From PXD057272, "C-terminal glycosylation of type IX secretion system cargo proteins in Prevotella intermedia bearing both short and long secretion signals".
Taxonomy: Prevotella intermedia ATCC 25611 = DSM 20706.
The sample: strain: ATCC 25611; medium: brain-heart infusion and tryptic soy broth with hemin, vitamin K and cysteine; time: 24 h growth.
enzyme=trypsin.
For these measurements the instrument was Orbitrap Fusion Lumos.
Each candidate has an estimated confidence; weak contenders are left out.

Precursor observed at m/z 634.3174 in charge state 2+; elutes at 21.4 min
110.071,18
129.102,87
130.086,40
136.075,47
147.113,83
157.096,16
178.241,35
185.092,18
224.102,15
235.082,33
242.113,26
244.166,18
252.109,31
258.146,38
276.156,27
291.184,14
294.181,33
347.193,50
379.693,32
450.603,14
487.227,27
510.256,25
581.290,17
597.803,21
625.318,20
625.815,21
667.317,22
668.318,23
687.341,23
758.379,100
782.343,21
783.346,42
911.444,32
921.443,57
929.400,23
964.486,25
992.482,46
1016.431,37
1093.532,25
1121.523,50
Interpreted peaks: y1 147.113, y2 276.156, y3 347.193, y4 510.256, y5 581.290, b4 487.227, b6 687.341, b7 758.379, b7++ 379.693, b8 921.443, b9 992.482, b10 1121.523, y1-H2O 129.102, y1-NH3 130.086, y2-H2O 258.146, a9 964.486, a10 1093.532, p-H2O++ 625.318, immonium Y 136.075, p-H2O++ 13C 625.815
Best match: SRQDSIAYAEK, almost certain, 99%
Modified residues: none
Formula: C53H86N16O20
Calculated monoisotopic mass: 1266.6204 Da
Intensity explained: 63%
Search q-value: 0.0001
Order not fixed by the main ion series: S1-D4, S5-I6